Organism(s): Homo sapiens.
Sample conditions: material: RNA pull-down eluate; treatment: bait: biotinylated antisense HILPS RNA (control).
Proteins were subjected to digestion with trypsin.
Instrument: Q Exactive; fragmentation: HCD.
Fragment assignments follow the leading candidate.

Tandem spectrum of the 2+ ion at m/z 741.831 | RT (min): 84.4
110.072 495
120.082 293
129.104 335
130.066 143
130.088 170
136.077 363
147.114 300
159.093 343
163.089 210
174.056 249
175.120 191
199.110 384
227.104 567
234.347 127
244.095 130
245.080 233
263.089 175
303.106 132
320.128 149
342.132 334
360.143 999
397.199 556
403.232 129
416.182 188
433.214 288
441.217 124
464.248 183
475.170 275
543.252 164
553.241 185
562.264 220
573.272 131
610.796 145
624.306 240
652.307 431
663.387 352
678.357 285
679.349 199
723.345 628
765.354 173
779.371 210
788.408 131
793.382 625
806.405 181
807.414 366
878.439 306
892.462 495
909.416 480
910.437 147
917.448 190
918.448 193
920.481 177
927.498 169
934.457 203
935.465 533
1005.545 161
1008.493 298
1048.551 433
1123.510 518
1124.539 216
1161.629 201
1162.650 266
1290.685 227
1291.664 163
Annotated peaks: y2 +ED = 263.09; y3 +P = 360.14; y4 +D = 475.17; b3 +HMF = 416.18; b4 +H = 553.24; b5 +V = 652.31; b6 +A = 723.35; b7 +W = 909.42; b8 +V = 1008.49; b9 +D = 1123.51; b9++ = 562.26; b10++ +P = 610.80; y2-H2O = 245.08; y3-H2O = 342.13; imm H = 110.07; imm F = 120.08; imm W = 159.09
First choice: HMFHVAWVDPED
Confidence: 99%
Elemental formula: C68H91N17O19S
Calculated monoisotopic mass: 1481.6398 Da
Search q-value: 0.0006
Order not fixed by the main ion series: H1-F3, E11-D12